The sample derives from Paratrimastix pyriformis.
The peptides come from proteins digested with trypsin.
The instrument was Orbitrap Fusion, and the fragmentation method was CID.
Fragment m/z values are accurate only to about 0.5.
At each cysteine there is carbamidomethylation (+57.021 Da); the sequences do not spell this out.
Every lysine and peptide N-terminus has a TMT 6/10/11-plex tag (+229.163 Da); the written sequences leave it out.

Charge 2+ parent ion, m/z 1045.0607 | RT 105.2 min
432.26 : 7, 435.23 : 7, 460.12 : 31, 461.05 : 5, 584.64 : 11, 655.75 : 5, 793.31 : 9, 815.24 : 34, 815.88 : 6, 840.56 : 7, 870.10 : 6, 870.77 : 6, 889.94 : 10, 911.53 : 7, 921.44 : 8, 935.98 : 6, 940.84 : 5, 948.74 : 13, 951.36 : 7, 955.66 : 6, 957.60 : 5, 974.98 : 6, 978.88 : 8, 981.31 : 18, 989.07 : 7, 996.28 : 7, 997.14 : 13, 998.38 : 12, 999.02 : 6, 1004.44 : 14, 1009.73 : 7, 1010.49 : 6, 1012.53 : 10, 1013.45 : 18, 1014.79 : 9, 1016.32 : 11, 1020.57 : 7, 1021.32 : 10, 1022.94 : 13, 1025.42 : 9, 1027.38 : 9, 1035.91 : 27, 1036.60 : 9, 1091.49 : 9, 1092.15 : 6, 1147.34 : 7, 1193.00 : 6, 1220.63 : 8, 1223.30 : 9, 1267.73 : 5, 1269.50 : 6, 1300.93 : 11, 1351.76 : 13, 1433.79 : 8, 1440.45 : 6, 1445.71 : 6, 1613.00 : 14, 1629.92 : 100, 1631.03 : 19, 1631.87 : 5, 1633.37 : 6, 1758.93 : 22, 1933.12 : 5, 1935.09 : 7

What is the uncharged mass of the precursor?
2088.107 Da, found by subtracting 1.00728 from the m/z and multiplying the difference by 2.

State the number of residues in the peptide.
Its length is 17 residues.

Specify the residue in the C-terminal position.
Arginine (R).

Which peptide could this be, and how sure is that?
TEPPSQEAVQGSTLFLR
Reliability: 99%
Other candidates: none

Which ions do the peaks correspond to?
1629.92 = y15; 815.24 = y15(2+); 460.12 = b2; 1035.91 = precursor-18(2+); 1758.93 = y16; 1631.03 = y15 13C; 981.31 = b7-17; 998.38 = b7; 793.31 = y7; 1091.49 = y10; 921.44 = y8; 1220.63 = y11; 432.26 = a2; 1020.57 = y9; 435.23 = y3; 461.05 = b2 13C